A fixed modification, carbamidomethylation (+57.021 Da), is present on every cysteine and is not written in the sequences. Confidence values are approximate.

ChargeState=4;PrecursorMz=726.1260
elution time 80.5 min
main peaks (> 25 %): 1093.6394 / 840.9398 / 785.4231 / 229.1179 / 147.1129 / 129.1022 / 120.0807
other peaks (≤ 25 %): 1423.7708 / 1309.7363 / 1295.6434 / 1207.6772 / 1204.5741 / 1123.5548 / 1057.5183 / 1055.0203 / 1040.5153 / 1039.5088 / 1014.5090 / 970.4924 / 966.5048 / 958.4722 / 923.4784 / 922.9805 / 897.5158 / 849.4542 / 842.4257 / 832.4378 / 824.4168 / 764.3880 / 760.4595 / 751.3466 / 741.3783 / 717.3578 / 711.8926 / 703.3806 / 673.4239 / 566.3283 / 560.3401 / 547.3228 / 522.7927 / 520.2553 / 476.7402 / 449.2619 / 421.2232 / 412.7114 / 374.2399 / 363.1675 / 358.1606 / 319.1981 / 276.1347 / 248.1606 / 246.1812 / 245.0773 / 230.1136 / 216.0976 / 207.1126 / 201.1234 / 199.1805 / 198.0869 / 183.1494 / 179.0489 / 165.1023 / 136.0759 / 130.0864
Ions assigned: 147.1129 y1+ | 246.1812 y2+ | 374.2399 y3+ | 560.3401 y5+ | 673.4239 y6+ | 760.4595 y7+ | 897.5158 y8+ | 449.2619 y8++ | 1093.6394 y10+ | 547.3228 y10++ | 1207.6772 y11+ | 711.8926 y13++ | 785.4231 y14++ | 849.4542 y15++ | 922.9805 y16++ | 966.5048 y17++ | 229.1179 b2+ | 358.1606 b3+ | 741.3783 b7+ | 842.4257 b8+ | 970.4924 b9+ | 1057.5183 b10+ | 1204.5741 b11+ | 129.1022 y1-H2O+ | 130.0864 y1-NH3+ | 703.3806 y13-NH3++ | 840.9398 y15-NH3++ | 824.4168 b8-H2O+ | 412.7114 b8-H2O++ | 476.7402 b9-H2O++ | 1039.5088 b10-H2O+ | 520.2553 b10-H2O++ | 201.1234 a2+ | 198.0869 int(QS-H2O) | 216.0976 int(QS) | 230.1136 int(TQ) | 245.0773 int(DE) | 276.1347 int(FQ) | 363.1675 int(QSF) | 120.0807 imm. F | 923.4784 y16++ iso1 | 1040.5153 b10-H2O+ iso1
Peptide: IDEKPSATQSFQFNTNPVHSLSVQVK 0.99
PTMs: none | Molecular formula: C128H201N35O42 | Precursor mass error: +2.8 ppm | Matched intensity: 75% | Cleavages seen: 18 of 25 | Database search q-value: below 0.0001 | Taxon: Trichoplusia ni | Measured neutral mass: 2900.475 Da

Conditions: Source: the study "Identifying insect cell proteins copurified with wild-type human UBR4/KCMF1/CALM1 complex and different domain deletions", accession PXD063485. The sample was obtained from Trichoplusia ni. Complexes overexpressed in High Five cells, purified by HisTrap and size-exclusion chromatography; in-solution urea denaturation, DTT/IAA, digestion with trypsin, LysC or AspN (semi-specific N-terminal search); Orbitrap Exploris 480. The digesting enzyme was trypsin. Acquired on Orbitrap Exploris 480 with HCD.